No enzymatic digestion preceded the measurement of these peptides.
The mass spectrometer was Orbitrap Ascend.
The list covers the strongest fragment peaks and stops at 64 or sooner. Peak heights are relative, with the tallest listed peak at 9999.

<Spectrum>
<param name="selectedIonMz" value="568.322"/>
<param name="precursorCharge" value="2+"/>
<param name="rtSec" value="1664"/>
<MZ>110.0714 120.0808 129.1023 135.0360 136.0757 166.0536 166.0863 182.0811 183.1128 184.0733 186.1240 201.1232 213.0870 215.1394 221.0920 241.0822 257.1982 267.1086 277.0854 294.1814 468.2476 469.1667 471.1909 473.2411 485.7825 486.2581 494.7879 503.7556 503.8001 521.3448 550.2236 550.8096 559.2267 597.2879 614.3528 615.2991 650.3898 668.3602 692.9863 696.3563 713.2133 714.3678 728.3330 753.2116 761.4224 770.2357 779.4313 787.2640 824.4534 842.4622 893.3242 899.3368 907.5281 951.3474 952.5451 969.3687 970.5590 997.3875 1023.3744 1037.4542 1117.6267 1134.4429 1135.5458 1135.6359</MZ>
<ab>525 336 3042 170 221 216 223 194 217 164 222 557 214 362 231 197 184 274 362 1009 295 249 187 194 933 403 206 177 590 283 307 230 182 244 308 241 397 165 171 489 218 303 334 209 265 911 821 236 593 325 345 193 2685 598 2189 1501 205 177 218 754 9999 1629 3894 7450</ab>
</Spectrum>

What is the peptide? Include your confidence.
EVKEEVKKF (99%)

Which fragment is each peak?
166.0863 y1, 294.1814 y2, 521.3448 y4, 650.3898 y5, 779.4313 y6, 907.5281 y7, 503.8001 y8^2+, 486.2581 b4, 615.2991 b5, 714.3678 b6, 842.4622 b7, 970.5590 b8, 485.7825 b8^2+, 761.4224 y6-18, 468.2476 b4-18, 597.2879 b5-18, 696.3563 b6-18, 824.4534 b7-18, 952.5451 b8-18, 201.1232 a2, 1135.6359 prec, 120.0808 immonium F

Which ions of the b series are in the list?
b4, b5, b6, b7 and b8.